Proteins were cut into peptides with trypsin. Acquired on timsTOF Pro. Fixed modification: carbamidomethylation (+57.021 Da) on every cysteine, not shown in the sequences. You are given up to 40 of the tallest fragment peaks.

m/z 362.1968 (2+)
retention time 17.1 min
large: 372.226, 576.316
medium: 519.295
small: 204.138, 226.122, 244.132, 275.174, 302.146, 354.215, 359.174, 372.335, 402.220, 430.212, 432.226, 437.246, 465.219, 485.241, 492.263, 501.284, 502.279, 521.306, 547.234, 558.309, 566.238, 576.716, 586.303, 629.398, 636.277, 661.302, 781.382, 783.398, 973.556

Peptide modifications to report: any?
No reportable modification.

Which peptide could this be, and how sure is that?
FGFPAGK (0.99)

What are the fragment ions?
y2 +GK (204.138), y3 +A (275.174), y4 +P (372.226), y5 +F (519.295), y6 +G (576.316), y4-H2O (354.215), int. PAG (226.122)

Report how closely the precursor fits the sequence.
Referenced to the computed m/z of 362.1949, the error is +5.4 ppm.

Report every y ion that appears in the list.
y2, y3, y4, y5 and y6.